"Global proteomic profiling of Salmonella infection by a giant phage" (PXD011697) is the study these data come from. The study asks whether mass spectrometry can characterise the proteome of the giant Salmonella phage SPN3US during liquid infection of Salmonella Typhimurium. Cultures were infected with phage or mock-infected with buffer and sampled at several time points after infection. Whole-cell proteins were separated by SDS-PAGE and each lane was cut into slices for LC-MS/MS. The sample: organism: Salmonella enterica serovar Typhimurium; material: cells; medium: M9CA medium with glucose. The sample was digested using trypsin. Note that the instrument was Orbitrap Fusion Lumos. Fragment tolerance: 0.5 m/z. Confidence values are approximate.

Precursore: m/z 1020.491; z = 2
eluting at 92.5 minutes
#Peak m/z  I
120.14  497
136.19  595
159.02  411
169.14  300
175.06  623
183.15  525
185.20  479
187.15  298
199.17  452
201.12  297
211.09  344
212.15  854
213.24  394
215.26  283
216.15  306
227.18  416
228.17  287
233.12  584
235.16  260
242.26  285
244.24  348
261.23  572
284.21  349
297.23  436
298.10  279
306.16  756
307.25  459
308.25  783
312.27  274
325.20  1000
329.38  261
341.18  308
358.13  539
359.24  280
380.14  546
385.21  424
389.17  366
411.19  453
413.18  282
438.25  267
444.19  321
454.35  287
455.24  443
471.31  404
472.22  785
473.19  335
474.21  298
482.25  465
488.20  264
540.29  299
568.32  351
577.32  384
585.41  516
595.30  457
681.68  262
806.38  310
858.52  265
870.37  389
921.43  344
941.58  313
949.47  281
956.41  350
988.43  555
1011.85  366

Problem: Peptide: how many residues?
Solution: The peptide is 17 residues long.

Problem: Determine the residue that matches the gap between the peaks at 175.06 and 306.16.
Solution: gap=131.10; residue=methionine (M); residue mass=131.04

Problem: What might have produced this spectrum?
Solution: NPLFLLDEIDKM(ox)SSDMR (confidence 99%)

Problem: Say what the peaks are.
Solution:
120.14 → F immonium
175.06 → y1+
212.15 → b2+
297.23 → a3+
306.16 → y2+
325.20 → b3+
454.35 → b4-H2O+
455.24 → b4-NH3+
472.22 → b4+
473.19 → b4+ isotope
568.32 → b5-NH3+
585.41 → b5+
595.30 → y5+
858.52 → y14++
870.37 → y7+
1011.85 → parent-H2O++

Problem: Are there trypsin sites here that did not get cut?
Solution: 1 in total, after K11.